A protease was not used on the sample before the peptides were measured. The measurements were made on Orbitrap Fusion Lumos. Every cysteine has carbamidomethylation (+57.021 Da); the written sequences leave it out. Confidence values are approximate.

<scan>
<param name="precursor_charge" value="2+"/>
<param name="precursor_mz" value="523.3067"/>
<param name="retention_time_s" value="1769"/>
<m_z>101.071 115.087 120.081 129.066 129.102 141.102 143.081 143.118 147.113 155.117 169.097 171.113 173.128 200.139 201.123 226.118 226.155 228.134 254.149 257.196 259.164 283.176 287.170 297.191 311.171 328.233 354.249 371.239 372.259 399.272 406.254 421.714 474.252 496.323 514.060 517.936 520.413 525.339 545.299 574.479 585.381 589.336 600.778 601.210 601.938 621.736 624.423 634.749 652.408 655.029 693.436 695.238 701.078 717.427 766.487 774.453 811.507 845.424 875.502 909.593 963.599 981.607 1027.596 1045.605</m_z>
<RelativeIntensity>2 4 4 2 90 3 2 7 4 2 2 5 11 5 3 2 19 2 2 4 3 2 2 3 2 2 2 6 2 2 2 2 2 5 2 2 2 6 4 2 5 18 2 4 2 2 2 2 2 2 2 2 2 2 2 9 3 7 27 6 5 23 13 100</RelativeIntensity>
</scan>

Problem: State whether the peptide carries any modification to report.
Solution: Yes; oxidation on M8.

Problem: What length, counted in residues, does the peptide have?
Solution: A total of 10 residues.

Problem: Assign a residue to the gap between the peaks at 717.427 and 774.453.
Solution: Between the peaks lies a gap of 57.026, matching glycine (G), for which the residue mass is 57.021.

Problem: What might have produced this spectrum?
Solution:
#1 GLTGKPVM(+15.99)VK	99%

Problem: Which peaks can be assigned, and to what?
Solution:
y(1)	147.113
y(5)	589.336
y(6)	717.427
y(7)	774.453
y(8)	875.502
b(2)	171.113
y(1)-H2O	129.102
y(5)-CH4SO	525.339
y(8)-CH4SO	811.507
b(3)-H2O	254.149
b(4)-H2O	311.171
a(2)	143.118
precursor	1045.605

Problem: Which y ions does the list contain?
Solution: y1, y5, y6, y7 and y8.

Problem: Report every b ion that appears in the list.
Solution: b2.

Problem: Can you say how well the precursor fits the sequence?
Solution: Calc. m/z 523.3074, error -1.2 ppm.